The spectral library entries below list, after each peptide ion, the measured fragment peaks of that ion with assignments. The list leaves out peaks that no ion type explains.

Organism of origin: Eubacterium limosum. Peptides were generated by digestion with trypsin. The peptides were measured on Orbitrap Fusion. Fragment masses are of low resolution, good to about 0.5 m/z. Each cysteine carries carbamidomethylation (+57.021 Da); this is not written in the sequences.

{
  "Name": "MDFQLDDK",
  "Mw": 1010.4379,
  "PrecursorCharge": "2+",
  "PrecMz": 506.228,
  "peak_list": [[219.0,4,"a2"],[247.1,20,"b2"],[262.1,14,"y2"],[377.1,8,"y3"],[383.2,4,"y6 2+"],[490.2,22,"y4"],[491.0,9,"y4 isotope"],[497.4,100,"prec-H2O 2+"],[618.3,13,"y5"],[635.2,5,"b5"],[750.2,11,"b6"],[765.4,27,"y6"],[766.3,17,"y6 isotope"],[865.4,4,"b7"],[880.3,17,"y7"],[881.4,7,"y7 isotope"]]
}
Estimated probability: 99%

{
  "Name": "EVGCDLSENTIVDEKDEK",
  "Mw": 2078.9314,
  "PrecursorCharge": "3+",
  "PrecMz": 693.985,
  "peak_list": [[276.2,3,"y2"],[382.4,5,"y6 2+"],[428.2,11,"b4-H2O"],[429.2,2,"b4-H2O isotope"],[431.9,5,"y7 2+"],[543.2,17,"b5-H2O"],[544.3,5,"b5-H2O isotope"],[596.1,4,"y10 2+"],[599.1,9,"y15 3+"],[618.2,61,"y16 3+"],[656.3,13,"b6-H2O"],[657.2,5,"b6-H2O isotope"],[660.3,12,"y11 2+"],[704.1,65,"y12 2+"],[743.4,3,"b7-H2O"],[760.6,36,"y13 2+"],[818.1,100,"y14 2+"],[898.1,6,"y15 2+"],[902.8,2,"b16 2+"],[926.6,49,"y16 2+"]]
}
Estimated probability: 99%

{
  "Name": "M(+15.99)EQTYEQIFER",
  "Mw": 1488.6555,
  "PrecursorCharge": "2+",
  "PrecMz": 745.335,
  "peak_list": [[451.2,38,"y3"],[692.5,37,"y5"],[736.8,100,"prec-H2O 2+"],[821.4,23,"y6"],[822.5,14,"y6 isotope"],[984.5,27,"y7"],[1039.5,19,"b8"],[1085.6,16,"y8"],[1086.6,14,"y8 isotope"],[1213.5,15,"y9"],[1315.6,11,"b10"]]
}
Estimated probability: 99%

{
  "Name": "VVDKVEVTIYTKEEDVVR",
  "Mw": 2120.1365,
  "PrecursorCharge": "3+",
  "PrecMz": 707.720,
  "peak_list": [[274.1,12,"y2"],[373.3,14,"y3"],[570.2,42,"y9 2+"],[641.7,71,"y16 3+"],[675.1,55,"y17 3+"],[746.3,14,"y6"],[790.9,16,"y13 2+"],[817.4,19,"b14 2+"],[840.5,80,"y14 2+"],[904.6,45,"y15 2+"],[962.2,100,"y16 2+"],[975.6,20,"y8"]]
}
Estimated probability: 99%